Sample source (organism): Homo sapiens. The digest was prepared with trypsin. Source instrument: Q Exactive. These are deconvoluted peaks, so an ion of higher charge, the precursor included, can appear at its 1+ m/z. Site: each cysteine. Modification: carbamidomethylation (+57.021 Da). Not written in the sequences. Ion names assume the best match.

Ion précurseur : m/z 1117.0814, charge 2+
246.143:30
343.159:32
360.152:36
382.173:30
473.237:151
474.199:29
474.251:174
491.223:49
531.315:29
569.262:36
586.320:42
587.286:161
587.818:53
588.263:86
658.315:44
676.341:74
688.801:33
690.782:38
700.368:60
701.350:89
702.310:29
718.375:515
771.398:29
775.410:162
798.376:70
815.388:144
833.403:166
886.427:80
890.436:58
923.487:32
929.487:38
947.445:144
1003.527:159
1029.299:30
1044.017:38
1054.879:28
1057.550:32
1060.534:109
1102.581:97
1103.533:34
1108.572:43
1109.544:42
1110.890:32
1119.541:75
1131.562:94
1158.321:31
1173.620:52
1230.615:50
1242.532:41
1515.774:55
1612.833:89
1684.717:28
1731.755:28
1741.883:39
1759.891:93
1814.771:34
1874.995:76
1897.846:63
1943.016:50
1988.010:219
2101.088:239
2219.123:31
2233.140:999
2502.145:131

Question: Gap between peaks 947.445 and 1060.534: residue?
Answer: The gap is 113.089, which matches leucine or isoleucine (L/I), residue mass 113.084.

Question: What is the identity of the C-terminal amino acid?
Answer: Residue: asparagine (N).

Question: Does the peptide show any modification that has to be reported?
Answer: No, there is none to report.

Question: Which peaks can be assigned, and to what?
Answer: 246.143 -> y(2) +LN | 474.251 -> y(4) +ID | 718.375 -> y(6) +PF | 833.403 -> y(7) +D | 947.445 -> y(8) +N | 1060.534 -> y(9) +I | 1131.562 -> y(10) +A | 1230.615 -> y(11) +V | 491.223 -> b(5) | 676.341 -> b(7) +GK | 775.410 -> b(8) +V | 890.436 -> b(9) +D | 1003.527 -> b(10) +I | 1102.581 -> b(11) +V | 1173.620 -> b(12) +A | 1515.774 -> b(15) +IND | 1612.833 -> b(16) +P | 1759.891 -> b(17) +F | 1988.010 -> b(19) +ID | 2101.088 -> b(20) +L | 343.159 -> y(3)-18 | 700.368 -> y(6)-18 | 701.350 -> y(6)-17 | 815.388 -> y(7)-18 | 474.199 -> b(5)-17 | 1741.883 -> b(17)-18 | 1108.572 -> precursor-17^2 | 2233.140 -> precursor | 360.152 -> int DPF | 473.237 -> int DPFI | 586.320 -> int PFIDL

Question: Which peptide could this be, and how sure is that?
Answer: AAFNSGKVDIVAINDPFIDLN [0.99]

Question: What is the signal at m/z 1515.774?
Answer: m/z 1515.774 = b(15); the first 15 residues (AAFNSGKVDIVAIND), charge 1+.

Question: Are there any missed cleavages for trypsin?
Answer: 1; cleavage was missed after K7.

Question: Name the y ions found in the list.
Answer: y2, y4, y6, y7, y8, y9, y10 and y11.

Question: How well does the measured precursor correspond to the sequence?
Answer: m/z (calc) = 1117.0786; error = +2.5 ppm.